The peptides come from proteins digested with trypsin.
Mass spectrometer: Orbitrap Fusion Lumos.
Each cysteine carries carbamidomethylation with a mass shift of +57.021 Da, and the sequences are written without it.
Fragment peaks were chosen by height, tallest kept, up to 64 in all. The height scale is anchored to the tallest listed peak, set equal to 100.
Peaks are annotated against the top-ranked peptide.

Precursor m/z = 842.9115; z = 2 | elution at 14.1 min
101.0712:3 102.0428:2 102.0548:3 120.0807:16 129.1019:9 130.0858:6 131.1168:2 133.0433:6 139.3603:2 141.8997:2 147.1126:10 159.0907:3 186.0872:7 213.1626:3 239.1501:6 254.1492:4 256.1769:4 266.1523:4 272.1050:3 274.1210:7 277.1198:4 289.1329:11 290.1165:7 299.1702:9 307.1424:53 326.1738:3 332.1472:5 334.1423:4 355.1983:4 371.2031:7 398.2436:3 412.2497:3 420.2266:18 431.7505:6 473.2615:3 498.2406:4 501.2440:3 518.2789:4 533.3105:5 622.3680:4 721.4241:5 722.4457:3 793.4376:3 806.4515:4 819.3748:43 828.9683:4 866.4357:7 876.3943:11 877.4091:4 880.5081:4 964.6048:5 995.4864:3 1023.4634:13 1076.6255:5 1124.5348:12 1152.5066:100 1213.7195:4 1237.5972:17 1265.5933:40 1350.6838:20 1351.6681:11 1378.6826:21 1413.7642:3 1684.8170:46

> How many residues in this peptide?
13 amino acid residues.

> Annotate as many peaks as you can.
m/z 102.05: immonium E
m/z 120.08: immonium F
m/z 129.10: y1-H2O
m/z 130.09: y1-NH3
m/z 133.04: immonium C(cam)
m/z 147.11: y1
m/z 159.09: immonium W
m/z 239.15: b2-NH3
m/z 256.18: b2
m/z 274.12: internal IC
m/z 277.12: internal FE
m/z 289.13: y2-H2O
m/z 290.12: y2-NH3
m/z 307.14: y2
m/z 371.20: b3
m/z 420.23: y3
m/z 501.24: b4-NH3
m/z 518.28: b4
m/z 533.31: y4
m/z 819.37: b6
m/z 866.44: y7
m/z 876.39: b7
m/z 1023.46: b8
m/z 1152.51: b9
m/z 1237.60: a10
m/z 1265.59: b10
m/z 1350.68: a11
m/z 1378.68: b11
m/z 1684.82: prec

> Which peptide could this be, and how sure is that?
VRDFWDGFEIICK (0.99)

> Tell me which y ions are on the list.
y1, y2, y3, y4 and y7.

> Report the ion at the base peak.
The m/z 1152.5066 peak is b9, meaning the first 9 residues (VRDFWDGFE), charge 1+.

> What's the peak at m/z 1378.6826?
m/z 1378.6826 is due to b11, that is, the first 11 residues (VRDFWDGFEII), charge 1+.

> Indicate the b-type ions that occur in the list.
b2, b3, b4, b6, b7, b8, b9, b10 and b11.